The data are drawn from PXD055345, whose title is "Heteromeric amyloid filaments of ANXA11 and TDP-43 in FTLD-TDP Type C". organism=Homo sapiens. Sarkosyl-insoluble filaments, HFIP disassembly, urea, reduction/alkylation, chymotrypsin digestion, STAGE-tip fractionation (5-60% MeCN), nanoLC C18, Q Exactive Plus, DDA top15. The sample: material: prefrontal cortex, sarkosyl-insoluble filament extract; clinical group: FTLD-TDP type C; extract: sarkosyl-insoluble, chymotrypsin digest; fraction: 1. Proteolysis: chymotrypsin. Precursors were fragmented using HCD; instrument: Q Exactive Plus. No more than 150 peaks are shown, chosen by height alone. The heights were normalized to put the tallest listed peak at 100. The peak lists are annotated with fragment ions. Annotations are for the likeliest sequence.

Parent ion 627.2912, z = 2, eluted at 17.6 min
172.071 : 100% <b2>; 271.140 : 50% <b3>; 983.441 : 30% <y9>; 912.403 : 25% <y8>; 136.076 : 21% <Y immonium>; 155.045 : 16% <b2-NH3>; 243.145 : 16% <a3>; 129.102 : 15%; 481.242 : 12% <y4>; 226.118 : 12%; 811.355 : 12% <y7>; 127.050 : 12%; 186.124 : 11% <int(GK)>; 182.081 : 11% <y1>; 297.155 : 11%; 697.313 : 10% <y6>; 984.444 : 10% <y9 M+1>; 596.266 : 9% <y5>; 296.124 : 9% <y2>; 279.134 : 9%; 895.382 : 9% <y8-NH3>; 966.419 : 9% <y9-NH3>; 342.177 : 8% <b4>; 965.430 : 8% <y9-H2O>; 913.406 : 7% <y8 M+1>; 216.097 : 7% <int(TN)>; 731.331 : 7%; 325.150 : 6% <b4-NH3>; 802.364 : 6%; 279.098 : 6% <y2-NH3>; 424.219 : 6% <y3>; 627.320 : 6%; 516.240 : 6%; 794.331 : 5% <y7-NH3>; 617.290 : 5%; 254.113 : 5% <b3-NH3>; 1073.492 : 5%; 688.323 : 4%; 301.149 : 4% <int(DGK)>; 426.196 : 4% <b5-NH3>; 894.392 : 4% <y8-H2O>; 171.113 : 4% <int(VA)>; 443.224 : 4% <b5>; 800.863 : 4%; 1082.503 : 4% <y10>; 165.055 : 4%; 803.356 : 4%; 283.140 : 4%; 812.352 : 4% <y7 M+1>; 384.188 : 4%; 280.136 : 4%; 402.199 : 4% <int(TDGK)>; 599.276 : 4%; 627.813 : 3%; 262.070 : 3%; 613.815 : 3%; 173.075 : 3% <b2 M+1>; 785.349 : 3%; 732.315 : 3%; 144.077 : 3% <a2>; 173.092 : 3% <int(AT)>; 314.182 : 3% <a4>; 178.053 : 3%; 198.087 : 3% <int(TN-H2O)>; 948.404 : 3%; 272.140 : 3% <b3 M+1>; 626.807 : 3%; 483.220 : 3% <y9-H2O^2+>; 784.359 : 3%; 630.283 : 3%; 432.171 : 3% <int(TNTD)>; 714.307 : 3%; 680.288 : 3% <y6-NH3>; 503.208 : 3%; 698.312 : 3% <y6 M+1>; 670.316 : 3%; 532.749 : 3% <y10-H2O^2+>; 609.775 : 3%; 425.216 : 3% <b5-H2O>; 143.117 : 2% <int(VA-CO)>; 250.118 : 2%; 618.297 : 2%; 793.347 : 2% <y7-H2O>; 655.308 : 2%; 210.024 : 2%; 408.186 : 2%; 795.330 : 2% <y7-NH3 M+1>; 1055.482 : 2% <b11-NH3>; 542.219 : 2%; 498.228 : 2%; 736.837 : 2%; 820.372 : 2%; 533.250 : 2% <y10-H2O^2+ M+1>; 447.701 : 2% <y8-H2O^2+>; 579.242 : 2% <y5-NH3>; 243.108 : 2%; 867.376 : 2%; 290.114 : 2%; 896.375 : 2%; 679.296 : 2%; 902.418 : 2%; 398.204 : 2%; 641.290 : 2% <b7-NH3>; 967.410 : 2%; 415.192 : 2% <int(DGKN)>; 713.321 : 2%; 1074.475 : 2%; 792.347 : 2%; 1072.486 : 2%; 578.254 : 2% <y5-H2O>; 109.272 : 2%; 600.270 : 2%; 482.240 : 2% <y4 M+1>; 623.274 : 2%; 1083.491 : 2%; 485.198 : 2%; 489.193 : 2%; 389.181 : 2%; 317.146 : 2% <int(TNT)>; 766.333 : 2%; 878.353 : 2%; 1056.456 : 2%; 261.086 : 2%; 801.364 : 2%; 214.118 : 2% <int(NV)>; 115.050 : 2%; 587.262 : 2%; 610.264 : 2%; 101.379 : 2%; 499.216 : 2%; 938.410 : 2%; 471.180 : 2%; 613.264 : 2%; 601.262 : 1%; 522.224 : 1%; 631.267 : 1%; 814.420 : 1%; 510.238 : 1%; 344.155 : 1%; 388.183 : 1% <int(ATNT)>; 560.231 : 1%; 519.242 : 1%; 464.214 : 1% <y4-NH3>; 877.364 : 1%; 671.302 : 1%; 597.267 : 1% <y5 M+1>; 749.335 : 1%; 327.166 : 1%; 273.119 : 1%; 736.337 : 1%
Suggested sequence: GNVATNTDGKNY (prob. 0.99)
PTMs: none
Explained intensity: 66%
Bonds covered: 10 of 11
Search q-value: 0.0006
From protein: Fibrinogen beta chain (FGB, P02675)
Residues: 304-315
Organism: Homo sapiens
Observed mass: 1252.568 Da
Order taken from the database: G1-N2